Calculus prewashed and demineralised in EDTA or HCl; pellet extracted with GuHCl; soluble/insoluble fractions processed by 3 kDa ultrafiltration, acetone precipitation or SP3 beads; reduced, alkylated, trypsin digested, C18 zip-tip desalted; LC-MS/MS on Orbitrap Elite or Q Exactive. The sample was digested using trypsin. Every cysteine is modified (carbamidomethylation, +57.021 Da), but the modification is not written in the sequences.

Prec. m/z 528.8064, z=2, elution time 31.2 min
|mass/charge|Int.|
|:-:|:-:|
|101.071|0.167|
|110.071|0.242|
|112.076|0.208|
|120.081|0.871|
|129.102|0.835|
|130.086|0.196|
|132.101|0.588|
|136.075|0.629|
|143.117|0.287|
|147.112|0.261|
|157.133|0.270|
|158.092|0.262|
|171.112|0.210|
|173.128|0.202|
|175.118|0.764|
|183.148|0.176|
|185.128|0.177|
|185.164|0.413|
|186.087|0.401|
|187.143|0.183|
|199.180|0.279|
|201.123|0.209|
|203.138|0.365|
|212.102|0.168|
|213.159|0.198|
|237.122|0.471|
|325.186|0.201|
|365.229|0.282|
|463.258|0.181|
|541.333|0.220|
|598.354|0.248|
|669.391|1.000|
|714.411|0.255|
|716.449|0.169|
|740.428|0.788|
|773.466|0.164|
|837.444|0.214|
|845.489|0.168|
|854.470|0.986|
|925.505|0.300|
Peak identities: 132.10 (y1 +L); 203.14 (y2 +A); 541.33 (b5); 598.35 (b6 +G); 669.39 (b7 +A); 740.43 (b8 +A); 854.47 (b9 +N); 925.51 (b10 +A); 463.26 (b10^2+); 185.13 (y2-18); 837.44 (b9-17)
Best match: KGIELGAANAL (probable); or KGIELGAANAI (unlikely)
These differ only by I and L, which have the same mass.
Modifications: none | Monoisotopic mass: 1055.5975 Da | Observed mass: 1055.598 Da